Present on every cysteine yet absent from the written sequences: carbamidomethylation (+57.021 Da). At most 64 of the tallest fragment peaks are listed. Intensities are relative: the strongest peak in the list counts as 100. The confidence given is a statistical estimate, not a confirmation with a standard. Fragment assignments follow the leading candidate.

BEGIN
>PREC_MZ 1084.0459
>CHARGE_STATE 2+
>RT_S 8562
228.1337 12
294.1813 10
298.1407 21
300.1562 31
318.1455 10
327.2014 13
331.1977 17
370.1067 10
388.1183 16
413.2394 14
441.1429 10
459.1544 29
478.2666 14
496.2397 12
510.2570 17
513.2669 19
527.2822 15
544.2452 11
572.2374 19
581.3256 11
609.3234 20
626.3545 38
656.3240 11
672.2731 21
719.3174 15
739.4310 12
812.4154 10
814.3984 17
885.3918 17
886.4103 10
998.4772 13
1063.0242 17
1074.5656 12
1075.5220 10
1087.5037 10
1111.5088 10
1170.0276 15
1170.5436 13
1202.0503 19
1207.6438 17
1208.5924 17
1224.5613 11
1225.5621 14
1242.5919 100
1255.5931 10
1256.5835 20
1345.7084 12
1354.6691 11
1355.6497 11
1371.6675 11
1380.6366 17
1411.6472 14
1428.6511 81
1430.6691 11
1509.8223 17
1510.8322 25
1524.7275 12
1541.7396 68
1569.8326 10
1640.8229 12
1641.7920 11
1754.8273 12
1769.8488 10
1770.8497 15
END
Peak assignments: 672.2731: y5 | 885.3918: y7 | 998.4772: y8 | 1242.5919: y10 | 1428.6511: y12 | 1541.7396: y13 | 1640.8229: y14 | 1754.8273: y15 | 300.1562: b3 | 413.2394: b4 | 527.2822: b5 | 626.3545: b6 | 739.4310: b7 | 1224.5613: y10-H2O | 1225.5621: y10-NH3 | 1411.6472: y12-NH3 | 1524.7275: y13-NH3 | 510.2570: b5-NH3 | 609.3234: b6-NH3 | 1075.5220: prec-NH3(2+) | 228.1337: int. IN | 327.2014: int. INV
Rank 1: LGEINVIGEPFLNVNCEHI
Conf.: 99%
Mods: only the fixed ones | Theoretical neutral mass: 2166.0779 Da | Error: -0.3 ppm | Explained intensity: 49% | Organism: Homo sapiens

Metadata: The biological material was derived from Homo sapiens. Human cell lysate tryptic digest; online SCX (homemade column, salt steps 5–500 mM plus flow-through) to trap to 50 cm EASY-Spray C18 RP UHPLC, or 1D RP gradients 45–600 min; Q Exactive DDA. Recorded for this sample: run type: fraction series; material: cell lysate tryptic digest; method: 2D SCX-RP UHPLC-MS/MS, long gradients; fraction: SCX 20 mM salt step. Tandem mass spectra were obtained by HCD.